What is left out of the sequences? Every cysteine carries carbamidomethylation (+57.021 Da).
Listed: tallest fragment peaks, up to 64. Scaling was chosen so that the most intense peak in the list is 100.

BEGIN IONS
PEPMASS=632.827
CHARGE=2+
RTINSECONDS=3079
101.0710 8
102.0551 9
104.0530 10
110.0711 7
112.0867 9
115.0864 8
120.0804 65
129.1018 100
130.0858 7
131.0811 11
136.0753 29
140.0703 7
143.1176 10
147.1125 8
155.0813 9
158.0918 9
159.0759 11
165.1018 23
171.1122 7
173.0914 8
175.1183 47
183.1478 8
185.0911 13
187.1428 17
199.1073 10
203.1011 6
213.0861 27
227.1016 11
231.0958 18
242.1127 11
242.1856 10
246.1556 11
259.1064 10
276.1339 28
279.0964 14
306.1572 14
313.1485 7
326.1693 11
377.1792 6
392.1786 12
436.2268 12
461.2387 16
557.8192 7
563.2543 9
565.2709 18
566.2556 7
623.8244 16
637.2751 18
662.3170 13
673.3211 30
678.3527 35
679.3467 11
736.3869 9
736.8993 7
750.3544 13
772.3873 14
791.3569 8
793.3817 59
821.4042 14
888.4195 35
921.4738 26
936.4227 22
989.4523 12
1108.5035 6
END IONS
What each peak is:
102.0551	a1
112.0867	imm. R-NH3
120.0804	imm. F
158.0918	y1-NH3
175.1183	y1
203.1011	a2
213.0861	b2-H2O
231.0958	b2
326.1693	b3-H2O
436.2268	y3
461.2387	y7++
565.2709	y4
623.8244	prec-H2O++
678.3527	y5
793.3817	y6
921.4738	y7
Sequence: ETLKDIENFR
Match confidence: high, 99%
Chemical formula: C55H89N15O19
Monoisotopic mass: 1263.6459 Da
Share of listed intensity explained: 36%
Bond coverage: 7 of 9
Neutral mass: 1263.639 Da
Order taken from the database: E1-T2, N8-F9
Probably mixed in: SATADALAMEMR/2 at m/z 633.79, with b2 159.0759, y2 306.1572, y5 637.2751, y6 750.3544, y8 936.4227, y10 1108.5035

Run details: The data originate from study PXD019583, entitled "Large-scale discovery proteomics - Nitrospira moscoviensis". Species sampled: Nitrospira moscoviensis. Sample details: run type: fraction series; strain: M-1; genome: NZ_CP011801.1; material: cells; medium: NOB mineral salts medium with nitrite; setting: membrane bioreactor, steady state; extract: soluble protein fraction, high pH reversed-phase fractionated; fraction: high pH fraction 3. Digestion protease: trypsin. The instrument was Q Exactive.